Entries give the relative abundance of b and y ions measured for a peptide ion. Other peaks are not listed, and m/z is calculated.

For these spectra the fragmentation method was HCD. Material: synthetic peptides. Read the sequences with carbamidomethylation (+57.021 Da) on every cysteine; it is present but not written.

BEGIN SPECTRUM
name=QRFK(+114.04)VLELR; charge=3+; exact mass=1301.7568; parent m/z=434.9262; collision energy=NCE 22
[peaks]
175.119 | 4.0 y1; 265.668 | 11.0 y4++; 285.167 | 8.0 b2; 288.203 | 25.0 y2; 315.203 | 3.0 y5++; 337.690 | 19.0 b4++; 387.224 | 23.0 b5++; 417.246 | 53.0 y3
432.235 | 8.0 b3; 436.272 | 6.0 y6++; 443.767 | 8.0 b6++; 508.288 | 3.0 b7++; 509.806 | 10.0 y7++; 530.330 | 100.0 y4; 587.856 | 8.0 y8++; 629.398 | 40.0 y5
674.373 | 11.0 b4; 773.442 | 9.0 b5
END SPECTRUM

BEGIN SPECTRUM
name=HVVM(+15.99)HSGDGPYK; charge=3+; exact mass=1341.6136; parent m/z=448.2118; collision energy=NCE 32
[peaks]
147.113 | 85.0 y1; 237.135 | 92.0 b2; 310.176 | 22.0 y2; 310.652 | 26.0 b5++; 336.203 | 34.0 b3; 354.168 | 23.0 b6++; 407.229 | 24.0 y3; 440.193 | 47.0 b8++
464.250 | 97.0 y4; 468.703 | 100.0 b9++; 483.238 | 41.0 b4; 517.230 | 30.0 b10++; 603.285 | 22.0 y11++; 636.299 | 64.0 y6; 723.331 | 85.0 y7; 860.390 | 24.0 y8
END SPECTRUM

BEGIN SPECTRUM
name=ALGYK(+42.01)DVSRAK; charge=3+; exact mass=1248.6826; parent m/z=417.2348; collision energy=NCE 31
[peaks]
147.113 | 6.0 y1; 185.128 | 20.0 b2; 218.150 | 4.0 y2; 280.679 | 3.0 y5++; 374.251 | 7.0 y3; 423.246 | 54.0 y7++; 461.283 | 35.0 y4; 504.777 | 19.0 y8++
533.288 | 75.0 y9++; 560.352 | 41.0 y5; 589.830 | 9.0 y10++; 675.378 | 100.0 y6; 845.484 | 55.0 y7; 1008.547 | 2.0 y8; 1065.569 | 4.0 y9
END SPECTRUM

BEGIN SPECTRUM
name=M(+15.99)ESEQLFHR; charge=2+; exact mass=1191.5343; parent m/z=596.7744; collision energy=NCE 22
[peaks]
175.119 | 48.0 y1; 277.085 | 70.0 b2; 312.178 | 71.0 y2; 364.117 | 20.0 b3; 415.219 | 2.0 y6++; 458.735 | 32.0 y7++; 459.246 | 84.0 y3; 493.160 | 15.0 b4
523.257 | 5.0 y8++; 572.330 | 42.0 y4; 621.218 | 20.0 b5; 700.389 | 43.0 y5; 734.303 | 27.0 b6; 829.432 | 33.0 y6; 881.371 | 18.0 b7; 916.464 | 100.0 y7
1018.430 | 31.0 b8; 1045.506 | 10.0 y8
END SPECTRUM

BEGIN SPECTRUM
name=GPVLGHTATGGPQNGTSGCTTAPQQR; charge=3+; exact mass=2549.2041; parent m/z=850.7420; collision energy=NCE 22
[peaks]
155.081 | 2.0 b2; 175.119 | 5.0 y1; 254.150 | 4.0 b3; 264.648 | 1.0 y4++; 303.178 | 4.0 y2; 367.234 | 3.0 b4; 431.236 | 2.0 y3; 481.230 | 3.0 y8++
528.289 | 100.0 y4; 553.256 | 4.0 y10++; 561.314 | 3.0 b6; 587.304 | 8.0 b13++; 599.326 | 28.0 y5; 603.780 | 3.0 y11++; 632.291 | 5.0 y12++; 644.326 | 12.0 b14++
662.362 | 2.0 b7; 672.836 | 11.0 b15++; 689.312 | 7.0 y13++; 700.374 | 23.0 y6; 723.360 | 15.0 b16++; 733.399 | 6.0 b8; 766.876 | 8.0 b17++; 795.387 | 6.0 b18++
801.421 | 24.0 y7; 801.868 | 11.0 y15++; 830.379 | 11.0 y16++; 834.447 | 9.0 b9; 858.890 | 6.0 y17++; 875.402 | 9.0 b19++; 891.468 | 6.0 b10; 909.413 | 5.0 y18++
925.926 | 7.0 b20++; 948.490 | 15.0 b11; 961.452 | 13.0 y8; 976.450 | 8.0 b21++; 995.456 | 3.0 y20++; 1011.969 | 23.0 b22++; 1018.473 | 32.0 y9; 1063.985 | 1.0 y21++
1092.496 | 3.0 y22++; 1105.505 | 30.0 y10; 1124.524 | 1.0 b24++; 1149.038 | 2.0 y23++; 1173.601 | 10.0 b13; 1188.553 | 2.0 b25++; 1206.553 | 8.0 y11; 1263.575 | 12.0 y12
1287.644 | 6.0 b14; 1344.666 | 2.0 b15; 1377.618 | 6.0 y13; 1445.713 | 3.0 b16; 1589.767 | 2.0 b18
END SPECTRUM

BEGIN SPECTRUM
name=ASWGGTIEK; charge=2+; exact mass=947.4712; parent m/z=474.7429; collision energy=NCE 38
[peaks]
147.113 | 58.0 y1; 159.076 | 24.0 b2; 276.155 | 38.0 y2; 389.239 | 15.0 y3; 402.177 | 8.0 b4; 439.224 | 3.0 y8++; 490.287 | 7.0 y4; 547.309 | 16.0 y5
604.330 | 100.0 y6; 790.409 | 18.0 y7; 877.441 | 5.0 y8
END SPECTRUM

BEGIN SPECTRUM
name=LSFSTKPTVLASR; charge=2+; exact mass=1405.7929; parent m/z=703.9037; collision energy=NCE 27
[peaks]
175.119 | 8.0 y1; 201.123 | 6.0 b2; 262.151 | 2.0 y2; 333.188 | 3.0 y3; 348.192 | 4.0 b3; 372.224 | 1.0 y7++; 435.224 | 5.0 b4; 436.272 | 4.0 y8++
446.272 | 4.0 y4; 486.795 | 2.0 y9++; 530.311 | 12.0 y10++; 536.271 | 3.0 b5; 603.846 | 29.0 y11++; 646.388 | 3.0 y6; 647.362 | 22.0 y12++; 664.366 | 8.0 b6
743.441 | 100.0 y7; 871.536 | 15.0 y8; 972.584 | 11.0 y9; 1059.616 | 9.0 y10; 1074.619 | 1.0 b10; 1206.684 | 3.0 y11
END SPECTRUM